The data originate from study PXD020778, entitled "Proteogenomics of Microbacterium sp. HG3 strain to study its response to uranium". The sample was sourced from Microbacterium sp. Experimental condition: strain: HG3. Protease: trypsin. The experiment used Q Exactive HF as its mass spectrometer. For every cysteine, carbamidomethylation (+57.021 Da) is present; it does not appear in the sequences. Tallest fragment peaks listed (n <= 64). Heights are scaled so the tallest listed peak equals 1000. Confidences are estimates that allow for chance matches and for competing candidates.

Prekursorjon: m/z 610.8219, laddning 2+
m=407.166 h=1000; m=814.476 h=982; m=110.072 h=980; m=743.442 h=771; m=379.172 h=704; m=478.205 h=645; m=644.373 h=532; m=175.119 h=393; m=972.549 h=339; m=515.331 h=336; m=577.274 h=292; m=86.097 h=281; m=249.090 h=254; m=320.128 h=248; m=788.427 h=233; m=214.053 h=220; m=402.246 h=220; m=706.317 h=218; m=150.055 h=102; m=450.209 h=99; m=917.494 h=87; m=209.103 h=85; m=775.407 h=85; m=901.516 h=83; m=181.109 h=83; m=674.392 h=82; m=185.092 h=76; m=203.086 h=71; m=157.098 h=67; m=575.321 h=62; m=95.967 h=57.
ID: [Gln->pyro-Glu]-QSAHAVEIGGIR [near certain]
Molecular formula: C52H85N17O17
Theoretical neutral mass: 1219.6309 Da
Share of listed intensity explained: 79%
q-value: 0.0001
Measured neutral mass: 1219.629 Da
Stretches of unproven order: Q1-H4, G9-I11
Explained peaks:
86.097  imm L/I
110.072  imm H
175.119  y1
181.109  internal-AH-CO
209.103  internal-AH
379.172  a4
402.246  y4
407.166  b4
450.209  a5
478.205  b5
515.331  y5
577.274  b6
644.373  y6
706.317  b7
743.442  y7
814.476  y8